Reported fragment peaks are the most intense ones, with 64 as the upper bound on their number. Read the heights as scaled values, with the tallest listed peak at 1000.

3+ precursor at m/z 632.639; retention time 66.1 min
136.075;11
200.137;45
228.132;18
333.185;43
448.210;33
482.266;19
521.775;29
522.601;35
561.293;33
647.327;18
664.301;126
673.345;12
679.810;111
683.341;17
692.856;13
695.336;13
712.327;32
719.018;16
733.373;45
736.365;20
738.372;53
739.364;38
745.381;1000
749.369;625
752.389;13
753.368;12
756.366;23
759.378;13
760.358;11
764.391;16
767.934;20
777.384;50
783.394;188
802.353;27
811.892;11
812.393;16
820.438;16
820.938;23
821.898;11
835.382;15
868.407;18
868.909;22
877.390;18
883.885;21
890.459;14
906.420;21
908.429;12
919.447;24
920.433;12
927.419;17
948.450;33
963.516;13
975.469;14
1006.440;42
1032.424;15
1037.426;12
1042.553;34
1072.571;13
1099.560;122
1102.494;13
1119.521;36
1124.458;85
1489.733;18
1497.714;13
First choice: NLNEKDYELLCLDGTR, probable, 90%
Molecular formula: C80H130N22O29S
Theoretical neutral mass: 1894.9095 Da
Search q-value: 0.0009
Protein match: Serotransferrin (TF, P02787)
Position in protein: 572-587
Protein's organism: Homo sapiens
Residues the ladder does not order: N1-L2, N3-Y7, G14-R16
Fragment matches:
136.075;11 immonium Y
200.137;45 a2
228.132;18 b2
333.185;43 y3
448.210;33 y4
482.266;19 unassigned
521.775;29 unassigned
522.601;35 unassigned
561.293;33 y5
647.327;18 unassigned
664.301;126 y6
673.345;12 unassigned
679.810;111 unassigned
683.341;17 unassigned
692.856;13 unassigned
695.336;13 unassigned
712.327;32 unassigned
719.018;16 unassigned
733.373;45 unassigned
736.365;20 unassigned
738.372;53 unassigned
739.364;38 unassigned
745.381;1000 unassigned
749.369;625 unassigned
752.389;13 unassigned
753.368;12 unassigned
756.366;23 unassigned
759.378;13 y7-H2O
760.358;11 y7-NH3
764.391;16 unassigned
767.934;20 unassigned
777.384;50 y7
783.394;188 unassigned
802.353;27 b14-NH3++
811.892;11 unassigned
812.393;16 unassigned
820.438;16 unassigned
820.938;23 unassigned
821.898;11 unassigned
835.382;15 unassigned
868.407;18 unassigned
868.909;22 unassigned
877.390;18 b7
883.885;21 unassigned
890.459;14 y8
906.420;21 unassigned
908.429;12 unassigned
919.447;24 unassigned
920.433;12 unassigned
927.419;17 unassigned
948.450;33 precursor++
963.516;13 unassigned
975.469;14 unassigned
1006.440;42 b8
1032.424;15 unassigned
1037.426;12 unassigned
1042.553;34 unassigned
1072.571;13 unassigned
1099.560;122 unassigned
1102.494;13 b9-NH3
1119.521;36 b9
1124.458;85 unassigned
1489.733;18 unassigned
1497.714;13 unassigned

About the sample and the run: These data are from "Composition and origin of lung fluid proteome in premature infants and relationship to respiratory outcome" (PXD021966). The sample comes from Homo sapiens. Experimental condition: material: tracheal aspirate; clinical group: intubated premature infant with lung injury. The digesting enzyme was trypsin. Mass spectrometer: Q Exactive. Fragmentation method: HCD.